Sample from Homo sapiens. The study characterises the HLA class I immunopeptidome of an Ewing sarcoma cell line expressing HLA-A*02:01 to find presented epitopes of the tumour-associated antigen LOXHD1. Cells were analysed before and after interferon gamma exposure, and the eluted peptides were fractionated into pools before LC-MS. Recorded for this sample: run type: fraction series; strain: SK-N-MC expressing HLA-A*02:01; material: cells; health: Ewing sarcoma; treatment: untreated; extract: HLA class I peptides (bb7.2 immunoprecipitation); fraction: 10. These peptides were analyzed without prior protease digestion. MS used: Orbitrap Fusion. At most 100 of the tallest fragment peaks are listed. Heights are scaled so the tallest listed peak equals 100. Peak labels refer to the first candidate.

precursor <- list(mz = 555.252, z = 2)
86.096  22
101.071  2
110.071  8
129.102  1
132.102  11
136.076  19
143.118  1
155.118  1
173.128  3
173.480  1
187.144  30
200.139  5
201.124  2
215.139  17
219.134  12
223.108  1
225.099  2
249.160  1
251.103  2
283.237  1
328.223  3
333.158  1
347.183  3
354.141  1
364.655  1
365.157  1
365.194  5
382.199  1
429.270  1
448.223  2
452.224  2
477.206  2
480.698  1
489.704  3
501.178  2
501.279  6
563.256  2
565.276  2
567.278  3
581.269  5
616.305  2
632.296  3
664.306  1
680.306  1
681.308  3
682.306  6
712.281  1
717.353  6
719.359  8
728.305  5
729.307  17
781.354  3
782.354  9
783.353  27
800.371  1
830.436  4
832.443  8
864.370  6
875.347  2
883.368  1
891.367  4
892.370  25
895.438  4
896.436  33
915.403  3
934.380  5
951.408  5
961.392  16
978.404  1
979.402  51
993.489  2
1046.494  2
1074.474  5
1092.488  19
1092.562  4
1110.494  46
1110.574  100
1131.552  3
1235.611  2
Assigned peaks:
ion	m/z
y1 +L	132.102
y2 +S	219.134
y3 +Y	382.199
b3 +NIH	365.194
b4 +S	452.224
b5 +E	581.269
b6 +M[+15.9949]	728.305
b6^2	364.655
b7 +Y	891.367
b8 +S	978.404
b8^2	489.704
y2-H2O	201.124
y6-CH4SO	681.308
b3-H2O	347.183
b5-H2O	563.256
b6-CH4SO	664.306
b8-H2O^2	480.698
a2	200.139
imm L/I	86.096
imm H	110.071
imm Y	136.076
Match: NIHSEM[+15.9949]YSL, probability 0.99
Modifications: oxidation on M6
Monoisotopic mass: 1108.4859 Da
Cleavages seen: 6 of 8
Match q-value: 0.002
From protein: Ribonucleoside-diphosphate reductase subunit M2 (RRM2, P31350)
Position in protein: 170-178
Species: Homo sapiens
Observed mass: 1108.489 Da
Residues the ladder does not order: N1-H3
Apparently also in the isolation window: TLITDGM[+15.9949]RSV [z=2] - b2 215.139, b3 328.223, b4 429.270, y5 565.276, y6 680.306, y7 781.354